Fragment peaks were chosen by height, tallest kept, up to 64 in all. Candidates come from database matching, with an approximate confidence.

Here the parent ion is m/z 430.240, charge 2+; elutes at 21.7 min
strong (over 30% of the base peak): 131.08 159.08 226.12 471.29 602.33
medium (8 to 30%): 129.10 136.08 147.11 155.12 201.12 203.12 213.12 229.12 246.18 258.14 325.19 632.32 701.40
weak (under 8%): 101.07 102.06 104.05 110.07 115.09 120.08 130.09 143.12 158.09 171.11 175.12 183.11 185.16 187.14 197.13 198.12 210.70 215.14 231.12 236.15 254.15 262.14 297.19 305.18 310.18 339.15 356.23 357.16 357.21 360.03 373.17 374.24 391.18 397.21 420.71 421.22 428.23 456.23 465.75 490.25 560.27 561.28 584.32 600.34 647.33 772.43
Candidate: SAVMPQVK - 0.99
PTMs: none | Formula: C37H66N10O11S | Calculated mass: 858.4633 Da | Share of listed intensity explained: 71% | Backbone bonds with an ion: 7 of 7 | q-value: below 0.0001 | Residues the ladder does not order: none
Peak identities: 101.07 -> imm(Q), 104.05 -> imm(M), 129.10 -> y1-H2O, 130.09 -> y1-NH3, 131.08 -> a2, 143.12 -> int. AV-CO, 147.11 -> y1, 159.08 -> b2, 171.11 -> int. AV, 198.12 -> int. PQ-CO, 203.12 -> int. VM-CO, 226.12 -> int. PQ, 231.12 -> int. VM, 236.15 -> y4²⁺, 246.18 -> y2, 258.14 -> b3, 325.19 -> int. PQV, 356.23 -> y3-H2O, 357.16 -> int. MPQ, 357.21 -> y3-NH3, 374.24 -> y3, 456.23 -> int. VMPQ, 471.29 -> y4, 602.33 -> y5, 701.40 -> y6, 772.43 -> y7
Probable second peptide in the scan: DLAAVEDK/2 at m/z 430.72, with 229.12 -> b2, 262.14 -> y2, 391.18 -> y3, 490.25 -> y4, 561.28 -> y5, 632.32 -> y6

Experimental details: The analysed material came from Actinia fragacea. Sample details: material: nematocysts; extract: SDT buffer protein extract, trypsin digest. The proteins were cleaved with trypsin. The experiment used Q Exactive HF as its mass spectrometer.